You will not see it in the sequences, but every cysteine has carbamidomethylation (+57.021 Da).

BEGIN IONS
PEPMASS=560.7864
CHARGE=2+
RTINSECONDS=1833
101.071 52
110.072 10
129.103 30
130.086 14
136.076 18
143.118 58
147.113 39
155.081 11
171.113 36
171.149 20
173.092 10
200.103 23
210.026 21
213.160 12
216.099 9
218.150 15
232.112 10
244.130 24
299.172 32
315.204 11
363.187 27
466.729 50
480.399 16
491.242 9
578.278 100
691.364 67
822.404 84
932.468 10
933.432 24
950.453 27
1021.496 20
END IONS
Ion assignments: 147.11 y1, 363.19 y3, 491.24 y4, 578.28 y5, 691.36 y6, 822.40 y7, 950.45 y8, 1021.50 y9, 171.11 b2, 299.17 b3, 129.10 y1-H2O, 130.09 y1-NH3, 933.43 y8-NH3, 466.73 y8-H2O++, 143.12 a2, 200.10 internal AQ, 216.10 internal SQ, 101.07 immonium Q
First choice: VAQMISQSEK
Conf.: confident, 99%
Chemical formula: C46H81N13O17S
Cleavages seen: 8 of 9
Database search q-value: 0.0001
Measured neutral mass: 1119.558 Da
Order not shown by the fragments: S8-E9

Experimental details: Peptides were generated by digestion with trypsin. Fragmentation: HCD; instrument: Q Exactive.